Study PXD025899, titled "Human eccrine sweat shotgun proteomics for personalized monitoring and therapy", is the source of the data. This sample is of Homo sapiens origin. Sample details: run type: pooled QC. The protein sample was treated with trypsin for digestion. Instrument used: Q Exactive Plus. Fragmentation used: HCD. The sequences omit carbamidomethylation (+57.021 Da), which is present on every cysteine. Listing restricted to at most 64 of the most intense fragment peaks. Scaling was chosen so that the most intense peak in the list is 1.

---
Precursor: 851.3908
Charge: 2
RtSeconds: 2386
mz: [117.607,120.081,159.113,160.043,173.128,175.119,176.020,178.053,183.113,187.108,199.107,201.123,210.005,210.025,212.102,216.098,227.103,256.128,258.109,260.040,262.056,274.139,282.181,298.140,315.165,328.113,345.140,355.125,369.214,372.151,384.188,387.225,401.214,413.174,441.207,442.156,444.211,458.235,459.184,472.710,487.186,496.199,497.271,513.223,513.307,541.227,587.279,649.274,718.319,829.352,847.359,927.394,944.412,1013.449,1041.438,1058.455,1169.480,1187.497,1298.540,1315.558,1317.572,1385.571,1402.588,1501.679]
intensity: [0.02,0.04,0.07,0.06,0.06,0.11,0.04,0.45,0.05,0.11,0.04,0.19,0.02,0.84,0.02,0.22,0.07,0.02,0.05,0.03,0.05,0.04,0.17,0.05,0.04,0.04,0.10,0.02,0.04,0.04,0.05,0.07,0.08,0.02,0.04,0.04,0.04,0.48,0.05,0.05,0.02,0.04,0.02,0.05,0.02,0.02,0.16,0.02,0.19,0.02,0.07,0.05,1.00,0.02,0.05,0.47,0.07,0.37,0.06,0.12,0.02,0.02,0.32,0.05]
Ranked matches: {"LSVSQENPEMEGPER": "confident, 99%"}
Molecular formula: C69H112N20O28S; Calculated monoisotopic mass: 1700.7676 Da; Bond coverage: 12 of 14; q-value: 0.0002; Species: Homo sapiens; Measured neutral mass: 1700.767 Da
Peak labels: 944.412 y(8), 458.235 y(4), 1058.455 y(9), 1187.497 y(10), 1402.588 y(12), 216.098 internal SQ, 718.319 y(6), 201.123 b(2), 282.181 b(3)-H2O, 587.279 y(5), 1315.558 y(11), 175.119 y(1), 187.108 internal SV, 345.140 internal SQE, 401.214 y(3), 1169.480 y(10)-H2O, 227.103 internal PE, 159.113 internal SV-CO, 387.225 b(4), 847.359 y(7), 1298.540 y(11)-NH3, 173.128 a(2), 472.710 y(8)^2+, 459.184 internal SQEN, 258.109 internal QE, 384.188 y(3)-NH3, 927.394 y(8)-NH3, 183.113 b(2)-H2O, 1041.438 y(9)-NH3, 441.207 y(4)-NH3, 372.151 internal QEN, 315.165 internal VSQ, 369.214 b(4)-H2O, 444.211 internal VSQE, 274.139 internal SVS, 199.107 internal PE-CO, 1385.571 y(12)-NH3, 487.186 internal PEME, 829.352 y(7)-H2O, 212.102 internal NP, 649.274 y(11)-H2O^2+, 497.271 b(5)-H2O, 256.128 internal SVS-H2O